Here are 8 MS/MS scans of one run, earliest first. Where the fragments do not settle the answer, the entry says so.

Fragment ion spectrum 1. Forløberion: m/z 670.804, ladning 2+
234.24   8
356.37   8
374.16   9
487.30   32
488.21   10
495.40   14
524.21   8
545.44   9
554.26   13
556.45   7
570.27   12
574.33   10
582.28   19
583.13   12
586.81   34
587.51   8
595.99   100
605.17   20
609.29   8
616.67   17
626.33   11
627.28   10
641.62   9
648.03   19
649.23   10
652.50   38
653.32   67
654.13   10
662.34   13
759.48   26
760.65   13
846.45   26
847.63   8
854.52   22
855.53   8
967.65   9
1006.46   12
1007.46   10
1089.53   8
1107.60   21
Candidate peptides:
1. HHVISNASC[Carbamidomethyl]TTN - secure
Modifications: carbamidomethylation on C9 | Monoisotopic mass: 1339.5939 Da | Source protein: Glyceraldehyde-3-phosphate dehydrogenase (gapA, Q1D8J1) | Specificity: one end was not made by the enzyme
Peak labels:
* 595.99 = b11-H2O^2+
* 653.32 = y6
* 487.30 = b4
* 846.45 = b8
* 759.48 = b7
* 854.52 = y8
* 1107.60 = b10
* 582.28 = y5
* 760.65 = b7 isotope
* 554.26 = b10^2+
* 1006.46 = b9
* 488.21 = b4 isotope
* 1007.46 = b9 isotope
* 654.13 = y6 isotope
* 574.33 = b5
* 374.16 = b3
* 855.53 = y8 isotope
* 234.24 = y2
* 356.37 = b3-H2O
* 1089.53 = b10-H2O
* 847.63 = b8 isotope
* 556.45 = b5-H2O

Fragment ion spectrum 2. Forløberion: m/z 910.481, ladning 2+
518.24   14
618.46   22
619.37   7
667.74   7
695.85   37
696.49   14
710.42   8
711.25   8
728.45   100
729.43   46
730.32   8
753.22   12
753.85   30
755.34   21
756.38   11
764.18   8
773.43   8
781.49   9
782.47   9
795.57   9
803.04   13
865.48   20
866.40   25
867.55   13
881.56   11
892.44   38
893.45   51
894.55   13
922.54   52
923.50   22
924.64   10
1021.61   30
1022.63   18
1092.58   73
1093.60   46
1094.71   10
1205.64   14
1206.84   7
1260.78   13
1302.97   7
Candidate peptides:
1. TNVN[Deamidated]GGAIAVGHPLGASGAR - favoured
Peak labels:
* 728.45 = y8
* 1092.58 = y12
* 922.54 = y10
* 729.43 = y8 isotope
* 1093.60 = y12 isotope
* 695.85 = y16^2+
* 1021.61 = y11
* 923.50 = y10 isotope
* 865.48 = y9
* 1022.63 = y11 isotope
* 518.24 = y6
* 1205.64 = y13
* 803.04 = y18^2+
* 881.56 = b10-NH3
* 782.47 = b9-NH3
* 781.49 = b9-H2O
* 710.42 = b8-H2O or y8-H2O
* 667.74 = y15^2+

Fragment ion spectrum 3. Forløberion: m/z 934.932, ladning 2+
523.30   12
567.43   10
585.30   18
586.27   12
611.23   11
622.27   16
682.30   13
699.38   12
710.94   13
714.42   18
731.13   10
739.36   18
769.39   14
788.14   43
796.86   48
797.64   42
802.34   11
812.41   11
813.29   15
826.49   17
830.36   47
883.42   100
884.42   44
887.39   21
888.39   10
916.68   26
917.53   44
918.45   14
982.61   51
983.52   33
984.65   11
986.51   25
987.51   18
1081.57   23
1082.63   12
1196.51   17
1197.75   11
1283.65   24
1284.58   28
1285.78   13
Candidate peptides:
1. YIN[Deamidated]GHSDVVGGFVC[Carbamidomethyl]TSR - probable
Modifications: deamidation on N3 and carbamidomethylation on C14 | Monoisotopic mass: 1867.8523 Da | Source protein: Cys/Met metabolism PLP-dependent enzyme (MXAN_2035, Q1DAQ9)
Peak labels:
* 883.42 = y8
* 982.61 = y9
* 796.86 = y15^2+
* 884.42 = y8 isotope
* 983.52 = y9 isotope
* 986.51 = b9
* 1283.65 = y12
* 1081.57 = y10
* 887.39 = b8
* 987.51 = b9 isotope
* 739.36 = y14^2+
* 826.49 = y7
* 1196.51 = y11
* 622.27 = y5
* 769.39 = y6
* 710.94 = y13^2+
* 1082.63 = y10 isotope
* 523.30 = y4
* 586.27 = b5
* 888.39 = b8 isotope

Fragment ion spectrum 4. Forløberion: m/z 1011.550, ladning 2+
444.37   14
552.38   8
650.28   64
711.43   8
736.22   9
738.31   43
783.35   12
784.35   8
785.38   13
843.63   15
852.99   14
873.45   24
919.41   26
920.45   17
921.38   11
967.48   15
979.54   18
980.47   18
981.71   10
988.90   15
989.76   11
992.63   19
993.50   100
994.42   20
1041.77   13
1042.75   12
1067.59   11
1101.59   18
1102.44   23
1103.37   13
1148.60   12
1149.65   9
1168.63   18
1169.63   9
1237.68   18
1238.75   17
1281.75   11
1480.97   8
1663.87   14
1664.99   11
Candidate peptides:
1. VAQELAQLTGHPFVTAPNK via the M+1 peak - probable
Modifications: none | Monoisotopic mass: 2020.0742 Da | Source protein: Fumarate hydratase class II (fumC, P95331)
Peak labels:
* 993.50 = b10-H2O or y9-NH3
* 873.45 = y8
* 1168.63 = y11
* 852.99 = y16-H2O^2+
* 1663.87 = b16
* 1148.60 = b11
* 1281.75 = y12
* 1067.59 = y10
* 1664.99 = b16 isotope
* 1169.63 = y11 isotope
* 1149.65 = b11 isotope

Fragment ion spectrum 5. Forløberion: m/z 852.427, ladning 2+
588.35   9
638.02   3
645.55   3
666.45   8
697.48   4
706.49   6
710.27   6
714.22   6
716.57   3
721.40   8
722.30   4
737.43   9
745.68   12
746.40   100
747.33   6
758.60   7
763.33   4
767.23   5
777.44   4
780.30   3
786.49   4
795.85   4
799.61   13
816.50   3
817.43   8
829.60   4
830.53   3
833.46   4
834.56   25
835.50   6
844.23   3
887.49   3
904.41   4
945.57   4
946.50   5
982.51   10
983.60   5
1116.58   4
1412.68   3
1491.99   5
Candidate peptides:
1. VIPGFMIQ[Deamidated]GGDPTGTGR - probable
Modifications: deamidation on Q8 | Monoisotopic mass: 1702.8349 Da
Peak labels:
* 746.40 = y15^2+
* 737.43 = y15-H2O^2+
* 588.35 = y6
* 817.43 = y9
* 758.60 = b7
* 946.50 = y10
* 1116.58 = b11
* 645.55 = b6
* 887.49 = b8

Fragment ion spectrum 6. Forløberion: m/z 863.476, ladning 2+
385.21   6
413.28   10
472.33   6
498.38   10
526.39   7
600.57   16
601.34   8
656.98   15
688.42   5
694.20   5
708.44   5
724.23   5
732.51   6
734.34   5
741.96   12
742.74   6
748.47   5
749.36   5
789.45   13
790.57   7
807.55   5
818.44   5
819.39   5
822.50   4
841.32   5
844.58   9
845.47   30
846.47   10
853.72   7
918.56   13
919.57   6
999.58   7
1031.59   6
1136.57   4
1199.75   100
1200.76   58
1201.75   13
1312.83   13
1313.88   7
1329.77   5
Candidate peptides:
1. LEGILPALETSHAFAR via the M+1 peak - secure
Modifications: none | Monoisotopic mass: 1723.9257 Da | Source protein: Tryptophan synthase beta chain (trpB, Q1CZH3)
Peak labels:
* 1199.75 = y11
* 1200.76 = y11 isotope
* 600.57 = y11^2+
* 656.98 = y12^2+
* 789.45 = y7
* 918.56 = y8 or b9-H2O
* 1312.83 = y12
* 741.96 = y14^2+
* 413.28 = b4
* 498.38 = a5
* 601.34 = y5
* 526.39 = b5
* 1313.88 = y12 isotope
* 1031.59 = y9
* 385.21 = a4
* 807.55 = b8
* 688.42 = y6

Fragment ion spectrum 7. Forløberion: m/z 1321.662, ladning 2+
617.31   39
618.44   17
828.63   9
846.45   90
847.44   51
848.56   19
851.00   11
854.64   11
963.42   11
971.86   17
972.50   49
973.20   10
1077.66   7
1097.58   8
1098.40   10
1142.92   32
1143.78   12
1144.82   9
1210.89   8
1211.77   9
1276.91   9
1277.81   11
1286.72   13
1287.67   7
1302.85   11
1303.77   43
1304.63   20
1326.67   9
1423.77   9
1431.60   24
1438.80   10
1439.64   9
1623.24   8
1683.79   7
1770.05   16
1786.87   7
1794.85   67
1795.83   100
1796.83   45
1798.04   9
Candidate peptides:
1. IQDILDN[Deamidated]EIRPAVAMDGGDITLDR via the M+1 peak - uncertain
2. IQ[Deamidated]DILDNEIRPAVAMDGGDITLDR via the M+1 peak - outside chance
3. IQDILDNEIRPAVAMDGGDITLDR via the M+2 peak - outside chance
Peak labels (best match):
* 1795.83 = b16
* 846.45 = y8
* 847.44 = y8 isotope
* 972.50 = y18^2+
* 1796.83 = b16 isotope
* 617.31 = y5
* 1142.92 = y21^2+
* 618.44 = y5 isotope
* 963.42 = y18-H2O^2+
* 1211.77 = b10
* 1077.66 = y20-H2O^2+

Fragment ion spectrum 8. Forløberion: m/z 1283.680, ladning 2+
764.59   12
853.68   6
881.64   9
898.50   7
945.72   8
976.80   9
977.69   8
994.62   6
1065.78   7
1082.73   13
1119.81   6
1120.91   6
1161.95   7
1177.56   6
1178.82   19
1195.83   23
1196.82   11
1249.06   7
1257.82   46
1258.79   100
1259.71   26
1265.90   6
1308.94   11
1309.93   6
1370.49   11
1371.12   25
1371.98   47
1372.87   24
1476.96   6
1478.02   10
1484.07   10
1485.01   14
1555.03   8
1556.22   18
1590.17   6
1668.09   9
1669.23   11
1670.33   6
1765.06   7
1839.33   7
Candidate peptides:
1. AGGNQNADGILAIIPTN[Deamidated]GSAEEVIIK - favoured
2. AGGNQNADGILAIIPTNGSAEEVIIK via the M+1 peak - outside chance
Peak labels (best match):
* 1258.79 = y12
* 1371.98 = y13
* 1259.71 = y12 isotope
* 1372.87 = y13 isotope
* 1195.83 = b13
* 1178.82 = b13-NH3
* 1556.22 = y15
* 1485.01 = y14
* 1082.73 = b12
* 1308.94 = b14
* 1196.82 = b13 isotope
* 1669.23 = y16
* 881.64 = b10-NH3
* 945.72 = y9
* 1765.06 = y17-NH3
* 1839.33 = y18
* 1161.95 = y11
* 898.50 = b10
* 1065.78 = b12-NH3
* 994.62 = b11-NH3
* 1309.93 = b14 isotope
* 1670.33 = y16 isotope

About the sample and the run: organism=Myxococcus xanthus DK 1622. Proteomics of Myxococcus xanthus colony boundaries formed between wild-type DK1622 and the incompatible immunity mutant ΔMXAN_0049 on agar plates. Cells from the boundary zone are compared with cells from non-boundary interaction zones (DK1622 against DK1622 and ΔMXAN_0049 against ΔMXAN_0049), with three biological replicates each. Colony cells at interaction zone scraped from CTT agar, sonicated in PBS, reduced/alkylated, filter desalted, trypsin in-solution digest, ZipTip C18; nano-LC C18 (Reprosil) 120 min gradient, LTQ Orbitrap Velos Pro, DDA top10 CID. The sample: strain: DK1622; material: colony cells from interaction zone; medium: CTT agar (1.5%); pairing: wild type with wild type (non-boundary); genotype: wild type. Proteolytic enzyme: trypsin. Instrument = LTQ Orbitrap Velos; fragmentation = CID. Low-resolution MS/MS; allow 0.5 m/z on fragment masses.